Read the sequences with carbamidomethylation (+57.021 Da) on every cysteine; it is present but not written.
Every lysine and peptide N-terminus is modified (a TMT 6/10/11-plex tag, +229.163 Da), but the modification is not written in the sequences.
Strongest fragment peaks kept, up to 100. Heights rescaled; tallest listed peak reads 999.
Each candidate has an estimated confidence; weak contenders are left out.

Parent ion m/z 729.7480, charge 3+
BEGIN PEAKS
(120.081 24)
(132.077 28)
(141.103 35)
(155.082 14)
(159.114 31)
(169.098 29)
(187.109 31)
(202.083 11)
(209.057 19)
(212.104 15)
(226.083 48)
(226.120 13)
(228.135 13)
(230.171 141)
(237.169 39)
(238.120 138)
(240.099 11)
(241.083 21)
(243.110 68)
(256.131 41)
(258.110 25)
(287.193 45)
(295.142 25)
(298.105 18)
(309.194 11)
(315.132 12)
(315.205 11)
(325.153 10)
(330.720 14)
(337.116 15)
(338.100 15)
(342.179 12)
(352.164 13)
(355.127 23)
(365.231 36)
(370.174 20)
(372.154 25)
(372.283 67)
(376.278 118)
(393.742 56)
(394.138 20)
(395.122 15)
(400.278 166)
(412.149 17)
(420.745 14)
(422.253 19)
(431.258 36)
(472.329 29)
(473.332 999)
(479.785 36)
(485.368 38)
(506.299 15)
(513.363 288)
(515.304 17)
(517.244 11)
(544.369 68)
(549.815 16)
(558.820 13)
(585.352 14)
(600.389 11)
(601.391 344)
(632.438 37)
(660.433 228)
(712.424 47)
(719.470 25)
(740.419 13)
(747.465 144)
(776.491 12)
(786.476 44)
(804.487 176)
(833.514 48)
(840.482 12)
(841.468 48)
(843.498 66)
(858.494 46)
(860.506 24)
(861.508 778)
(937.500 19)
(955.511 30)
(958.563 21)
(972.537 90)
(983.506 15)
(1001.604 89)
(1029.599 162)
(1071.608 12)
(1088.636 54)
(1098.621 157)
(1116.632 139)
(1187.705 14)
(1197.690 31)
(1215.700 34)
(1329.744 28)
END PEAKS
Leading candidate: GIIFSGGPASVNQEGAPK
Estimated confidence: confident
Formula: C92[13C]8H161N23[15N]2O29; Error: +5.5 ppm; Matched intensity: 88%; Bond coverage: 16 of 17; From protein: GMP synthase [glutamine-hydrolyzing] (guaA, B8FNW7); Residues: 49-66
Matched peaks: y2 473.332, b7 861.508, y4 601.391, b3 513.363, b4 660.433, b6 804.487, b2 400.278, b9 1029.599, b10-H2O 1098.621, b5 747.465, cleaved tag 230.171, b10 1116.632, int PAS-H2O 238.120, y1 376.278, y7 972.537, a9 1001.604, int NQ 243.110, y3 544.369, a2 372.283, b7-H2O 843.498, a10 1088.636, y6-NH3 841.468, a7 833.514, y5-H2O 712.424, y6 858.494, b1 287.193, b6-H2O 786.476, int PAS 256.131, y2++ 237.169, a3 485.368, a4 632.438, int PA-CO 141.103, b11 1215.700, int SV-CO 159.114, int SV 187.109, b11-H2O 1197.690, y7-NH3 955.511, int PA 169.098, b12 1329.744, int NQE 372.154, int QE 258.110, a5 719.470, immonium F 120.081, b8 958.563, int GGP 212.104, int GP 155.082, a11 1187.705, y6-H2O++ 420.745, int GPA 226.120, int VNQ 342.179, int QEG 315.132, a6 776.491, y8 1071.608, y6-H2O 840.482, int SGG 202.083, int QE-H2O 240.099

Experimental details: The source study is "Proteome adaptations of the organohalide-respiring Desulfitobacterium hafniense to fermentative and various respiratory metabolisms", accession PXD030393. Taxonomy: Desulfitobacterium hafniense DCB-2. Conditions of this sample: strain: DCB-2; material: cells; extract: OFF-Gel peptide fraction; fraction: 06. Proteins were proteolysed with trypsin. Instrument used: Orbitrap Fusion Lumos. Fragmentation used: HCD.